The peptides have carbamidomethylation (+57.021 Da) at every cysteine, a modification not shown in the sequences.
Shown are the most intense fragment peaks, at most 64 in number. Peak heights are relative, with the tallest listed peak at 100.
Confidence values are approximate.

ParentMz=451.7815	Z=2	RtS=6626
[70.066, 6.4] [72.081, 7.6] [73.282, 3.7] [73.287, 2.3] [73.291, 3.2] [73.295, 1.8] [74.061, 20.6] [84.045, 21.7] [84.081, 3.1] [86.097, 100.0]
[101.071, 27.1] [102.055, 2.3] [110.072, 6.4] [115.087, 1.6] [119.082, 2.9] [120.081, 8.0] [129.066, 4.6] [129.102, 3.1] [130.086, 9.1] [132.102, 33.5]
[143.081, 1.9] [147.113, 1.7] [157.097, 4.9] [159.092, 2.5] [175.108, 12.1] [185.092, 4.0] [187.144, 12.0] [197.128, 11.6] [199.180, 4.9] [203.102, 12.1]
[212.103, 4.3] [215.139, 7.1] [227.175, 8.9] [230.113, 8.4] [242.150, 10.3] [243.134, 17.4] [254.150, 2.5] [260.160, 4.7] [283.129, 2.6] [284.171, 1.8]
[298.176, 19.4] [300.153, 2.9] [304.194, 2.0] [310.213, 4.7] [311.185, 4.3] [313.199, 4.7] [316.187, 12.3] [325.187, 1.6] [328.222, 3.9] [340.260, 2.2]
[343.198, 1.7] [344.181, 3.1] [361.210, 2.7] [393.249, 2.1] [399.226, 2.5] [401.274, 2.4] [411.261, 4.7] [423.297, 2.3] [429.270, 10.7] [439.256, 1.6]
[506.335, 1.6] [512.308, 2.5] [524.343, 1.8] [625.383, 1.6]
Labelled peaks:
| m/z | ion |
|---|---|
| 132.10 | y1 |
| 260.16 | y2 |
| 361.21 | y3 |
| 203.10 | b2 |
| 316.19 | b3 |
| 429.27 | b4 |
| 242.15 | y2-18 |
| 243.13 | y2-17 |
| 343.20 | y3-18 |
| 344.18 | y3-17 |
| 185.09 | b2-18 |
| 298.18 | b3-18 |
| 411.26 | b4-18 |
| 524.34 | b5-18 |
| 74.06 | a1 |
| 175.11 | a2 |
| 401.27 | a4 |
| 187.14 | TI-28 internal |
| 197.13 | TI-18 internal |
| 199.18 | II-28 internal |
| 212.10 | TQ-18 internal |
| 215.14 | TI internal |
| 227.18 | II internal |
| 230.11 | TQ internal |
| 310.21 | TII-18 internal |
| 328.22 | TII internal |
| 340.26 | IIL internal |
| 84.05 | imm. Q-17 |
| 86.10 | imm. L/I |
| 101.07 | imm. Q |
Suggested sequence: TTIILTQL
Certainty: almost certain
Modified residues: none | Monoisotopic mass: 901.5484 Da | Bonds covered: 6 of 7 | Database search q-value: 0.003 | Neutral mass: 901.548 Da | Order not fixed by the main ion series: none

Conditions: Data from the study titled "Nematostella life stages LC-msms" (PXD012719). Source organism: Nematostella vectensis. enzyme=trypsin. Fragmentation: HCD; instrument: Q Exactive.